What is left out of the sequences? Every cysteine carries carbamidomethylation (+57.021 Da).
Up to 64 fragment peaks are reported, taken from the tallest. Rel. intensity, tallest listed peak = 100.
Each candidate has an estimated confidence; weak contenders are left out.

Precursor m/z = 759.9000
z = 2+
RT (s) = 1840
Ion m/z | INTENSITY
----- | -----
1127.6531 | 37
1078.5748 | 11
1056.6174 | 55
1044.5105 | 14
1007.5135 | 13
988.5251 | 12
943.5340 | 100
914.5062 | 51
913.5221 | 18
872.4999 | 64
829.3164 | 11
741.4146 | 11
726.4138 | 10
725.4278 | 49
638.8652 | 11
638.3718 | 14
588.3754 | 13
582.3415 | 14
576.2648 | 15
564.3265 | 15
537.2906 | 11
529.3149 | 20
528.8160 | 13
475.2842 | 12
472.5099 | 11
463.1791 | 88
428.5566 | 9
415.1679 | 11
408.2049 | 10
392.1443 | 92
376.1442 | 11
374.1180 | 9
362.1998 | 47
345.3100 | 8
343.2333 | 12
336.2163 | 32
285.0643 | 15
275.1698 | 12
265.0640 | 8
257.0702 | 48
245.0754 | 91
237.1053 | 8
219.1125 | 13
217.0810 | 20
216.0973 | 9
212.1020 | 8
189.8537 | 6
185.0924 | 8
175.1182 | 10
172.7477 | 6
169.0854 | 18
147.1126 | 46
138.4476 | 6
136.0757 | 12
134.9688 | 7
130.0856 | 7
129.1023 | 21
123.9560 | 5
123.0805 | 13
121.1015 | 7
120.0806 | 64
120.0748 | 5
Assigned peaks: y1 147.11, y2 275.17, y3 362.20, y4 475.28, y5 588.38, y6 725.43, y7 872.50, y8 943.53, y9 1056.62, y9++ 528.82, y10 1127.65, y10++ 564.33, b2 245.08, b3 392.14, b4 463.18, b5 576.26, b9 1044.51, y1-H2O 129.10, y1-NH3 130.09, a2 217.08, int. SQ 216.10, int. FA 219.11, imm(F) 120.08
Proposed sequence: DQ[+0.9840]FALAFHLISQK (almost certain, 99%)
Chemical formula: C71H107N17O20
Calculated mass: 1517.7878 Da
Mass error: -1.6 ppm
Share of listed intensity explained: 64%
Bonds covered: 11 of 12
Protein match: Epidermal growth factor receptor substrate 15 (EPS15, P42566)
Position in protein: 280-292
Measured neutral mass: 1517.785 Da

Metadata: The sample was taken from Homo sapiens. The sample: run type: fraction series; strain: HEK293; material: cells; fraction: 19. Cleaved with trypsin. Frag. method: HCD.